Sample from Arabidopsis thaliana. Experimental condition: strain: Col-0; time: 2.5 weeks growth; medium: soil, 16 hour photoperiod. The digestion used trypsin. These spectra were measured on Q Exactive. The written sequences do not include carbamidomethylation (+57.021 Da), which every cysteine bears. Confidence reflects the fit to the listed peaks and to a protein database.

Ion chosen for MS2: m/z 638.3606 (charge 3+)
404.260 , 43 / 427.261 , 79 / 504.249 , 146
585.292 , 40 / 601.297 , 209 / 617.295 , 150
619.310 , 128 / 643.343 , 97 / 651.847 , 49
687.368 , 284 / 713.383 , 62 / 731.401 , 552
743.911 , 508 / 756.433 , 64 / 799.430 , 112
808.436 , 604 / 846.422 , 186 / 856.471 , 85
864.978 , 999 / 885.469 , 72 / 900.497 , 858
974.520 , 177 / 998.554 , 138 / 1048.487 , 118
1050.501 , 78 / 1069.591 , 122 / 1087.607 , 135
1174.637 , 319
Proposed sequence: IALELAQSLKDPTEEKK
Confidence: firm, 99%
Alternatives: none
Modifications: none | Chemical formula: C84H145N21O29 | Theoretical neutral mass: 1912.0517 Da | Precursor error: +4.3 ppm | Backbone bonds with an ion: 11 of 16 | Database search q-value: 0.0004 | Taxon: Arabidopsis thaliana
Annotation:
- y6, 731.401
- y7, 846.422
- y8, 974.520
- y9, 1087.607
- y10, 1174.637
- y11²⁺, 651.847
- y12²⁺, 687.368
- y13²⁺, 743.911
- y14²⁺, 808.436
- y15²⁺, 864.978
- y16²⁺, 900.497
- b4, 427.261
- y6-H2O, 713.383
- y9-H2O, 1069.591
- y11-NH3²⁺, 643.343
- y14-H2O²⁺, 799.430
- y15-NH3²⁺, 856.471
- internal PTEEK, 585.292